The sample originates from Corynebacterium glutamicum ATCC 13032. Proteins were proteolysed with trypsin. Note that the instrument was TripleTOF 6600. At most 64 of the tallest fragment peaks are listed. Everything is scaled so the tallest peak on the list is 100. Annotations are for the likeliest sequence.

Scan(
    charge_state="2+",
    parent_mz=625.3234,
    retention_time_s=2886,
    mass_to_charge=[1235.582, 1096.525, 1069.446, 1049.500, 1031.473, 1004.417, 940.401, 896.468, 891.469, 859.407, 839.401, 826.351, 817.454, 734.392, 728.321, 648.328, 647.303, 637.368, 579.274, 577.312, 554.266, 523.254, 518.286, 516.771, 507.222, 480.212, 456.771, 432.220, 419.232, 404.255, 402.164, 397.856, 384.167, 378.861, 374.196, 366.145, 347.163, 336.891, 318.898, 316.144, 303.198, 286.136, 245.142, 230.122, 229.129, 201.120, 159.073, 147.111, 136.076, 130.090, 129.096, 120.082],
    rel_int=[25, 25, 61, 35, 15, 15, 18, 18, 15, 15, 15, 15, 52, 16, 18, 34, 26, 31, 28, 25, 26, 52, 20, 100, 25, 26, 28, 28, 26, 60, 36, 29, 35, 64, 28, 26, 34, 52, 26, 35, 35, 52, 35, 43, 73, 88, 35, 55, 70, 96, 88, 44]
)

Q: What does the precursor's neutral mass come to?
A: 1248.632 Da, from (m/z − 1.00728) × 2.

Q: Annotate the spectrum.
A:
* 147.111 = y1 +K
* 303.198 = y3 +GV
* 518.286 = y5 +NT
* 286.136 = b3 +VEG
* 201.120 = a2

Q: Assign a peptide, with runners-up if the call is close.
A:
- VEGFGLENTGVK: 99%

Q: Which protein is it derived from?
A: Dihydrolipoyl dehydrogenase (lpd, Q8NTE1), residues 276 to 287.

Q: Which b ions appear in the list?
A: b3.

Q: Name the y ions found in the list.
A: y1, y3 and y5.